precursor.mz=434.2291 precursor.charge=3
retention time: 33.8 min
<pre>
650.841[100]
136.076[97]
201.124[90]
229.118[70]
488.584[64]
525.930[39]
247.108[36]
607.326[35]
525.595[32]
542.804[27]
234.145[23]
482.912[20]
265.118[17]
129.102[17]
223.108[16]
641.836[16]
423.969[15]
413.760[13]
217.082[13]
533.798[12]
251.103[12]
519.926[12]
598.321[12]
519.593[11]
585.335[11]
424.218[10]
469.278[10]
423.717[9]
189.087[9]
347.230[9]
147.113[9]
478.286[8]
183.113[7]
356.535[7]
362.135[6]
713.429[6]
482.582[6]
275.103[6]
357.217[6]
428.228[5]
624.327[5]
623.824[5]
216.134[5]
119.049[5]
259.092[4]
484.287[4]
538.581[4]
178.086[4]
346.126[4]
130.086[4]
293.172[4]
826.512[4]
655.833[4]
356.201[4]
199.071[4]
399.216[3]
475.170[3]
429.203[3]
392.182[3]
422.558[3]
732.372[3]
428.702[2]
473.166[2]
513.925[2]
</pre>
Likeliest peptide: SEEELKTHISK
Certainty: secure
Modifications: none
Calculated mass: 1299.6670 Da
Share of listed intensity explained: 35%
Bond coverage: 10 of 10
Protein match: X-ray repair cross-complementing protein 6 (XRCC6, P12956)
Residues whose order the peaks leave open: none
What each peak is:
- 129.102: y1-H2O
- 130.086: y1-NH3
- 147.113: y1
- 189.087: a2
- 199.071: b2-H2O
- 216.134: y2-H2O
- 217.082: b2
- 234.145: y2
- 293.172: y5++
- 346.126: b3
- 347.230: y3
- 357.217: y6++
- 413.760: y7++
- 428.228: prec-H2O+++
- 469.278: y8-H2O++
- 475.170: b4
- 478.286: y8++
- 484.287: y4
- 533.798: y9-H2O++
- 542.804: y9++
- 585.335: y5
- 598.321: y10-H2O++
- 607.326: y10++
- 650.841: prec++
- 713.429: y6
- 826.512: y7

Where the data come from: The sample derives from Homo sapiens. Fragmentation was carried out by HCD.